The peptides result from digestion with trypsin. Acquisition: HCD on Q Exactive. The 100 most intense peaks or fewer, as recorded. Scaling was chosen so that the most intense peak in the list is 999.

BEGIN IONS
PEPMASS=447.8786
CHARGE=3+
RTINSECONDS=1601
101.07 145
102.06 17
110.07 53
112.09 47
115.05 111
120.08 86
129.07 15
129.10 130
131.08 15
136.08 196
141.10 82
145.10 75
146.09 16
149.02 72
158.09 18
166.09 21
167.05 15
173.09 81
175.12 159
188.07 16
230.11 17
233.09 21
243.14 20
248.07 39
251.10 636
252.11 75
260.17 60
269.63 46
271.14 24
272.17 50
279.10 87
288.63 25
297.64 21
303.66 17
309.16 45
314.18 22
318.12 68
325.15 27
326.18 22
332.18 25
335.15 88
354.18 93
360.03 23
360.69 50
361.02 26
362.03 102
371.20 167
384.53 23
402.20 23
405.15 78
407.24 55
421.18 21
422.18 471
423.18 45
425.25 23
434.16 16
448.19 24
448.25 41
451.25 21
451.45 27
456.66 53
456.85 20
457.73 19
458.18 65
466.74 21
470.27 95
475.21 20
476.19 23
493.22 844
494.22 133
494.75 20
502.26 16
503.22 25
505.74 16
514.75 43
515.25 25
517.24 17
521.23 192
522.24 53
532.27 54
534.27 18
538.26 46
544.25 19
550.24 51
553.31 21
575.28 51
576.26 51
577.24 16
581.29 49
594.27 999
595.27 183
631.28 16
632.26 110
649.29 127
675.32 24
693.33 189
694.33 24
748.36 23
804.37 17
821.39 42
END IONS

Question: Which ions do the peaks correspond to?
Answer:
594.27	y5
493.22	y4
251.10	a2
422.18	y3
136.08	imm(Y)
521.23	b3
693.33	y6
595.27	y5 isotope
371.20	int(K(gg)Q)
175.12	y1
101.07	imm(Q)
494.22	y4 isotope
649.29	b4
632.26	b4-NH3
470.27	int(K(gg)QV)
335.15	y2
279.10	b2
173.09	int(TA)
405.15	y3-NH3
252.11	a2 isotope
145.10	int(TA-CO)
318.12	y2-NH3
532.27	y8++
522.24	b3 isotope
576.26	y5-H2O
112.09	imm(R-NH3)
423.18	y3 isotope
821.39	y7
248.07	int(SC(cam))
325.15	b4++
503.22	b3-H2O
288.63	y5-H2O++
694.33	y6 isotope
675.32	y6-H2O
748.36	b5
476.19	y4-NH3
297.64	y5++
475.21	y4-H2O
158.09	y1-NH3
534.27	int(YK(gg)Q)
804.37	y7-NH3
631.28	b4-H2O
577.24	y5-NH3

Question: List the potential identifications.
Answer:
#1 DYK(gg)QVTASC(cam)R (prob. 0.99)

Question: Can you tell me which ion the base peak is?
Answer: It is y5 at m/z 594.27: the last 5 residues (TASCR), charge 1+.

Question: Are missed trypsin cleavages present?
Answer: Missed sites: 0.